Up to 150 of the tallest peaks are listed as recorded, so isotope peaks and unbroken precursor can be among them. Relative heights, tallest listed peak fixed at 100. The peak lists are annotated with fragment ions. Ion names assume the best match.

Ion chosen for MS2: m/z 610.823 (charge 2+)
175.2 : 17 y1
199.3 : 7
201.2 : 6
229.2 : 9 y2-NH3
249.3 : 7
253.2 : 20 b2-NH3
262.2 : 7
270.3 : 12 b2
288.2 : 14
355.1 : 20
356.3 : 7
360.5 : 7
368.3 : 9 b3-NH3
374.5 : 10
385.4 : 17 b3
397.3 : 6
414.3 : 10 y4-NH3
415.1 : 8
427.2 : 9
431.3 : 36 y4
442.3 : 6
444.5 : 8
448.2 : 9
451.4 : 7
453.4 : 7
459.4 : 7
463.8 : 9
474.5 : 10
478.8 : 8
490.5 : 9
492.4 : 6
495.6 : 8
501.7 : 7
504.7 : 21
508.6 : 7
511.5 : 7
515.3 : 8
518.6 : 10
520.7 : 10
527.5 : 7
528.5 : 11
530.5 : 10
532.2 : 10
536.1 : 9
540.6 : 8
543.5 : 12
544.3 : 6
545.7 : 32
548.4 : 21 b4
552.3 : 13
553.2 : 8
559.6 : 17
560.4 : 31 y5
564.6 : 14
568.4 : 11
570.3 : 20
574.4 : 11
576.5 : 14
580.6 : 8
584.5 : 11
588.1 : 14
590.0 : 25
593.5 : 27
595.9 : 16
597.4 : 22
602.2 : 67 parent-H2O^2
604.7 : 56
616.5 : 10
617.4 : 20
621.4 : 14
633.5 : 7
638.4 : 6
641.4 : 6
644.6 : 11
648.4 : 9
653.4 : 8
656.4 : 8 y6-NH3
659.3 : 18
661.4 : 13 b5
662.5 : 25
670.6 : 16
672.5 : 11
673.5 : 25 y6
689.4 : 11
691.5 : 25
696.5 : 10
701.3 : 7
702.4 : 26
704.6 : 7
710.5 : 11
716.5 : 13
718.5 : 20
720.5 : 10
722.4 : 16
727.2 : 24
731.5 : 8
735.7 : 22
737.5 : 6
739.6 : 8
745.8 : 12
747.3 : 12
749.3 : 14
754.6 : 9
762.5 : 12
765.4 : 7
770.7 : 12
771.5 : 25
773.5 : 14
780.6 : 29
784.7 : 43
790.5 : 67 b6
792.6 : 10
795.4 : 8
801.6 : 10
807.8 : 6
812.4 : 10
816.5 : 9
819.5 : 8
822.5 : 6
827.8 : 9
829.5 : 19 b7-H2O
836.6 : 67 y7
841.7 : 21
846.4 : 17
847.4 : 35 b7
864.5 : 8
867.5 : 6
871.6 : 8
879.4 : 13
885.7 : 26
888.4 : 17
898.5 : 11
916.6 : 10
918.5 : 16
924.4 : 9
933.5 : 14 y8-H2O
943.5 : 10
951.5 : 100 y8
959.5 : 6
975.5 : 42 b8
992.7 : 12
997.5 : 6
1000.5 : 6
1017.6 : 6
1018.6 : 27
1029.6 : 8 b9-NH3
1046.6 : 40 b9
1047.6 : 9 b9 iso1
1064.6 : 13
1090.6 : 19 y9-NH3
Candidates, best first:
1) LRDYLEGQAR - very strong, 99%
Mods: none | Calculated monoisotopic mass: 1219.6309 Da | Share of listed intensity explained: 31% | Bonds covered: 8 of 9

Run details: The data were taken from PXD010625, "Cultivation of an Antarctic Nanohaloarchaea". Sample conditions: run type: fraction series; organism: Candidatus Nanohaloarchaeum antarcticus with Halorubrum lacusprofundi (enrichment co-culture); material: cells (whole cell protein extract); extract: SDS-PAGE gel slice, in-gel trypsin digest; fraction: gel slice 52-95 kDa. Enzyme used for proteolysis: trypsin. MS used: Orbitrap Fusion Lumos. Fragment masses are of low resolution, good to about 0.5 m/z.